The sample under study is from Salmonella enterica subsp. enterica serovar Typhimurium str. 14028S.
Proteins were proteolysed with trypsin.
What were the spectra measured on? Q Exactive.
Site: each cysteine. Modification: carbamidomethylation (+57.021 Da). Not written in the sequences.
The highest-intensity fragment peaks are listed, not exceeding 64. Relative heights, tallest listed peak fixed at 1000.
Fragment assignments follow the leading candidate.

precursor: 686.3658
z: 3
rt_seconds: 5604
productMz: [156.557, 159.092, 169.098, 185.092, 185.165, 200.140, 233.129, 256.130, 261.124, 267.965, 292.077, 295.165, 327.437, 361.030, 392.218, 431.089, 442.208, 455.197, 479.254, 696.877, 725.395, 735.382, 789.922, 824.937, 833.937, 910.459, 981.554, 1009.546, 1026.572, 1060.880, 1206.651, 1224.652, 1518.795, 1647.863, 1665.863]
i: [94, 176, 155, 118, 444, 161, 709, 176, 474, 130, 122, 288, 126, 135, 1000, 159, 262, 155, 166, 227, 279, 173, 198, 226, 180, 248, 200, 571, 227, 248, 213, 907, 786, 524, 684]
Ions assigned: y(2) at 295.165, y(3) at 392.218, y(4) at 479.254, b(7) at 725.395, b(9) at 910.459, b(10) at 1009.546, b(12) at 1224.652, b(14)++ at 696.877, b(15)++ at 789.922, b(16) at 1665.863, b(12)-H2O at 1206.651, b(16)-H2O at 1647.863, b(16)-NH3++ at 824.937, internal-PA at 169.098, internal-SP at 185.092, internal-PY-CO at 233.129, internal-SPA at 256.130, internal-PY at 261.124, internal-SPAW at 442.208, imm(W) at 159.092
Best candidate: ARLPATDGQVKSPAWSPYL - 90%
Monoisotopic mass: 2056.0742 Da; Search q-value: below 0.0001; Precursor neutral mass: 2056.076 Da